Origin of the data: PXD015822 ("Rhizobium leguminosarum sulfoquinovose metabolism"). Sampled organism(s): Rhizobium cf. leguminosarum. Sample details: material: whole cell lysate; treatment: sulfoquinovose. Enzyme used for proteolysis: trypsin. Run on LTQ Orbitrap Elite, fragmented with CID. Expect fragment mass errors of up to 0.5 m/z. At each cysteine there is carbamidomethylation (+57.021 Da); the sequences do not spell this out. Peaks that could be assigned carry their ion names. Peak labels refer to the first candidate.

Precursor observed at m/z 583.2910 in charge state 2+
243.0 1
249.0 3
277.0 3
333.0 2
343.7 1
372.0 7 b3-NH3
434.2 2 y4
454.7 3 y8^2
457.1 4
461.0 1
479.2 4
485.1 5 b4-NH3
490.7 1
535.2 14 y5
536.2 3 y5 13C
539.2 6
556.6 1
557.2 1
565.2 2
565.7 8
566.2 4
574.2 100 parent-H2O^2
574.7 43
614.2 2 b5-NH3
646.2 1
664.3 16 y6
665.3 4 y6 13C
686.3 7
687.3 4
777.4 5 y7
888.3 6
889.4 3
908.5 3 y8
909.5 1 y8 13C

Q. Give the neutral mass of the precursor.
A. That works out to 1164.567 Da: (m/z − 1.00728) × 2.

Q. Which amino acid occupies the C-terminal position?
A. K, that is, lysine.

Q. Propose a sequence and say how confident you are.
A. QEMLETTSVK
Chance of being right: 0.99
Runners-up: none close